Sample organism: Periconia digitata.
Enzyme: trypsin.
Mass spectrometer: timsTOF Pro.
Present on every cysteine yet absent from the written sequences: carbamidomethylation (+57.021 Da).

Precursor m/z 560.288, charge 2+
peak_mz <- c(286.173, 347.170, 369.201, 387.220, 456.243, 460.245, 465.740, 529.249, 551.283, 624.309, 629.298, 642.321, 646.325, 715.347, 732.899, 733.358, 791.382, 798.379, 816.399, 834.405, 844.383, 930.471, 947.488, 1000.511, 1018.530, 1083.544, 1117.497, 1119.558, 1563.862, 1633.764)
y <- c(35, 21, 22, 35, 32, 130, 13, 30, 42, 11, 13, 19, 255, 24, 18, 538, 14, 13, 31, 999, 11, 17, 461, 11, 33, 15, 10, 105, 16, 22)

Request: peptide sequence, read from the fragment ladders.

Precursor neutral mass is 1118.561 Da (m/z 560.288, charge state 2+).

Starting from water plus a proton (19.018), the y series reads from the C-terminus:
y 347.170: +328.152 = residues left unassigned
y 460.245: +113.075 = L/I
y 646.325: +186.080 = W
y 733.358: +87.033 = S
y 834.405: +101.047 = T
y 947.488: +113.083 = L/I
y 1018.530: +71.042 = A
How far from the last y ion to MH+? 101.04 = T

b-ion ladder, read starting at the N-terminus, from a single proton (1.007):
b 286.173: +285.166 = a gap (could be V + W, in either order)
b 387.220: +101.047 = T

Together the steps give TALTSWL<328.152>, with each open stretch written as its mass. L = Leu or Ile.

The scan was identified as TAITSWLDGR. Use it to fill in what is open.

Gap 328.152 -> DGR (328.150)
Total: 1118.572 Da calculated, 1118.561 Da from the precursor.

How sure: firm, 99%
Matched peaks: 347.170 [y3], 460.245 [y4], 646.325 [y5], 733.358 [y6], 834.405 [y7], 947.488 [y8], 1018.530 [y9], 286.173 [b3], 387.220 [b4], 629.298 [y5-NH3], 715.347 [y6-H2O], 816.399 [y7-H2O], 930.471 [y8-NH3], 465.740 [y8-NH3^2], 1000.511 [y9-H2O], 456.243 [b5-H2O], 642.321 [b6-H2O], 551.283 [prec-H2O^2]